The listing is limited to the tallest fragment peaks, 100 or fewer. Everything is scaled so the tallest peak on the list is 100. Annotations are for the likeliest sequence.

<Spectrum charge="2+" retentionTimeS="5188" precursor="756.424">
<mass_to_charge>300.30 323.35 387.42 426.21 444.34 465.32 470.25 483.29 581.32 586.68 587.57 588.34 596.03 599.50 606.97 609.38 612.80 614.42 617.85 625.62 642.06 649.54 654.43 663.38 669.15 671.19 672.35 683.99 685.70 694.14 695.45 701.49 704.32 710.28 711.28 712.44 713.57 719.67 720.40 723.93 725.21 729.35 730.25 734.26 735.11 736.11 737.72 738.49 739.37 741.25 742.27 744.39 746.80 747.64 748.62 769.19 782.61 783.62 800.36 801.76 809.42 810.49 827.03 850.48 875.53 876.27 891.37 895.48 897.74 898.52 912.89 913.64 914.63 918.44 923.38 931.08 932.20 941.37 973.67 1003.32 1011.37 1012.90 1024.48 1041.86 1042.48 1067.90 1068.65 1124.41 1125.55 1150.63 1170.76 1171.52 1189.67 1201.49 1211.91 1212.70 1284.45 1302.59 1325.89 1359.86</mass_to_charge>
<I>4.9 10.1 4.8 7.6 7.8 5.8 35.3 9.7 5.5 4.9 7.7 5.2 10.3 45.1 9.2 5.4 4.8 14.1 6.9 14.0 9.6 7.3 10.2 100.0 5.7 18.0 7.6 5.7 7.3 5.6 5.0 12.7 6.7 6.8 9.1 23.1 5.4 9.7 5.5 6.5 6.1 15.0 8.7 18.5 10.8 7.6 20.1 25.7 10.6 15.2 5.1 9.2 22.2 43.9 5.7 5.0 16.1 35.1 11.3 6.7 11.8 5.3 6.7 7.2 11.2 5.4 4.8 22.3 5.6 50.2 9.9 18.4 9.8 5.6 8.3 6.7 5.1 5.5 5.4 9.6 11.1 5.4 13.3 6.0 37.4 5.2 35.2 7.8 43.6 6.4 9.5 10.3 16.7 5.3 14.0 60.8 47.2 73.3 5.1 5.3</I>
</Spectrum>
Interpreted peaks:
  323.35 y3 +IGK(+6)
  470.25 y4 +F
  599.50 y5 +E
  712.44 y6 +L
  783.62 y7 +A
  898.52 y8 +D
  1011.37 y9 +L
  1068.65 y10 +G
  1125.55 y11 +G
  1212.70 y12 +S
  606.97 y12++
  1325.89 y13 +I
  663.38 y13++
  300.30 b3 +SVI
  387.42 b4 +S
  444.34 b5 +G
  614.42 b7 +GL
  729.35 b8 +D
  800.36 b9 +A
  913.64 b10 +L
  1042.48 b11 +E
  1189.67 b12 +F
  1302.59 b13 +I
  1359.86 b14 +G
  581.32 y5-H2O
  695.45 y6-NH3
  426.21 b5-H2O
  483.29 b6-H2O
  711.28 b8-H2O
  895.48 b10-H2O
  1024.48 b11-H2O
  1171.52 b12-H2O
  747.64 p-H2O++
  713.57 y6 M+1
  730.25 b8 M+1
  914.63 b10 M+1
Best match: SVISGGLDALEFIGK(+6), probability 99%
Monoisotopic mass: 1510.8338 Da; Share of listed intensity explained: 58%; Bond coverage: 13 of 14; Taxon: Mus musculus

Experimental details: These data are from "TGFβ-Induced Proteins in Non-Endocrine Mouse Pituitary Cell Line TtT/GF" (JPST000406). Derived from Mus musculus. Experimental condition: strain: TtT/GF; material: cultured cells; silac mix: vehicle (light) and SB431542 TGFβ receptor I inhibitor (heavy); fraction: fraction 4. Enzyme used for proteolysis: trypsin. Spectrometer: LTQ Orbitrap. Fragment masses are of low resolution, good to about 0.5 m/z.